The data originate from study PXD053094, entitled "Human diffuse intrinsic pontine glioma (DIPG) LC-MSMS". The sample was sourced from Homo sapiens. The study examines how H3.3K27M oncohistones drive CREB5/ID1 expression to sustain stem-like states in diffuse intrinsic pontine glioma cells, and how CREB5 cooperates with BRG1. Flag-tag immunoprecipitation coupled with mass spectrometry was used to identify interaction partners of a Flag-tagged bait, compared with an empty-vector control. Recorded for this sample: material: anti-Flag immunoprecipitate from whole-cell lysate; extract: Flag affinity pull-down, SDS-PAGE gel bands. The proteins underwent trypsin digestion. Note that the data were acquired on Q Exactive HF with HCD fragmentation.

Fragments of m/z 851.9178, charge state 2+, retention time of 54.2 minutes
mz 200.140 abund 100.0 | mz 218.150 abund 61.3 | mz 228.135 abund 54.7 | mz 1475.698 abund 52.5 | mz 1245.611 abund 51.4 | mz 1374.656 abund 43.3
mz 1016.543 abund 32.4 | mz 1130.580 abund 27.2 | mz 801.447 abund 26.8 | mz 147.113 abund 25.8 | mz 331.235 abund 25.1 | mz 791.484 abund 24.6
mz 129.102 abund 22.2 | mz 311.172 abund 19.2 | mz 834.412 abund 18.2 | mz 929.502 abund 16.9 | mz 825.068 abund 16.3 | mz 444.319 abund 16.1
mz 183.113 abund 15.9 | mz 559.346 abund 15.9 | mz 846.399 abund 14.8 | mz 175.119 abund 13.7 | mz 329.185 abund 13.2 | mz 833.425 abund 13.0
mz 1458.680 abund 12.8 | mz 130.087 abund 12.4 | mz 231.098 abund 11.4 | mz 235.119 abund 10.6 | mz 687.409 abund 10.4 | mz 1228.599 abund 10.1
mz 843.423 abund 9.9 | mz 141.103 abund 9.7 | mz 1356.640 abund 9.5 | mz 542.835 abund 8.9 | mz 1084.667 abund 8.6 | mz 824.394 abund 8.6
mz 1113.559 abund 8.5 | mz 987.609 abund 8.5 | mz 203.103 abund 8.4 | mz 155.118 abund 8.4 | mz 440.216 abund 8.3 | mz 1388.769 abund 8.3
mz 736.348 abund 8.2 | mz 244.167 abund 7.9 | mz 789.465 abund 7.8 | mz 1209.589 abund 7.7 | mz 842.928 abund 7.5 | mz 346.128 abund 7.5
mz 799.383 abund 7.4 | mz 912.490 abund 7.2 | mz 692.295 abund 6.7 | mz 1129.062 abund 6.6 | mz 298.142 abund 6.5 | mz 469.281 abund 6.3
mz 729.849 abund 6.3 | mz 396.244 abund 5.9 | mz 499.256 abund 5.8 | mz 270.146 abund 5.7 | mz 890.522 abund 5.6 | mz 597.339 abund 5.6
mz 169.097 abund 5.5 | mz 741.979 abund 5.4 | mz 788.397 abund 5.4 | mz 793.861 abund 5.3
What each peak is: y1 at 147.113, y2 at 218.150, y3 at 331.235, y4 at 444.319, y5 at 559.346, y6 at 687.409, y7 at 801.447, y8 at 929.502, y9 at 1016.543, y10 at 1130.580, y11 at 1245.611, y12 at 1374.656, y13 at 1475.698, b2 at 228.135, b3 at 329.185, y1-H2O at 129.102, y1-NH3 at 130.087, y8-NH3 at 912.490, y10-NH3 at 1113.559, y12-H2O at 1356.640, y13-NH3 at 1458.680, b3-H2O at 311.172, b4-H2O at 440.216, a2 at 200.140, int. TE-CO at 203.103, int. TE at 231.098
First choice: NLTEDNSQNQDLIAK 99%
Calculated monoisotopic mass: 1701.8170 Da; Matched intensity: 67%; Bonds covered: 13 of 14; Taxon: Homo sapiens; Measured neutral mass: 1701.821 Da